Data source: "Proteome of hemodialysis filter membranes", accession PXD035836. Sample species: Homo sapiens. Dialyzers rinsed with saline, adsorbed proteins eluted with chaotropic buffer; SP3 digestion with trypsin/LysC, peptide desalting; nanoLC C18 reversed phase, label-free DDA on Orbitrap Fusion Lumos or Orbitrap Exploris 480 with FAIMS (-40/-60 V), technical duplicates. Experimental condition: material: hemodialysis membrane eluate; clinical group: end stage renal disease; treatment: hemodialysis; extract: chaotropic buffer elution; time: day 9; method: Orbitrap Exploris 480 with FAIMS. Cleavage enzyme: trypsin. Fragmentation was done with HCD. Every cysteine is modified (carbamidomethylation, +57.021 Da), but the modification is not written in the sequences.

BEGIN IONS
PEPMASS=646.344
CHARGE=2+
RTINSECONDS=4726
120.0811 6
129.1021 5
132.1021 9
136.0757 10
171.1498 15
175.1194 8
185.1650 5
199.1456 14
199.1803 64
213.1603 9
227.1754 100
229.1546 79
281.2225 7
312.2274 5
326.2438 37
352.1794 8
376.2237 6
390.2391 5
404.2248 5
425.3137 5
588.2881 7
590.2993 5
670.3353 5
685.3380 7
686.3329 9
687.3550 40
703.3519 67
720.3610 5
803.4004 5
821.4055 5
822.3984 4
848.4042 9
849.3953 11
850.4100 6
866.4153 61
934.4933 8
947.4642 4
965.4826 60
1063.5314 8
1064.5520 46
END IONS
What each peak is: y1 +L (132.1021), y2 +P (229.1546), b6 (720.3610), b7 +T (821.4055), b8 +L (934.4933), b9 +E (1063.5314), b7-H2O (803.4004), imm(F) (120.0811)
Best match: KETFDVTLEPL
Probability correct: 0.99
Chemical formula: C59H94N12O20 | Monoisotopic mass: 1290.6707 Da | Intensity explained: 16% | Cleavages seen: 5 of 10 | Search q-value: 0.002 | Protein: Coagulation factor XIII A chain (F13A1, P00488) | Residues: 571-581 | Organism: Homo sapiens | Measured neutral mass: 1290.673 Da | Peptide ends: one end was not made by the enzyme | Order not shown by the fragments: K1-V6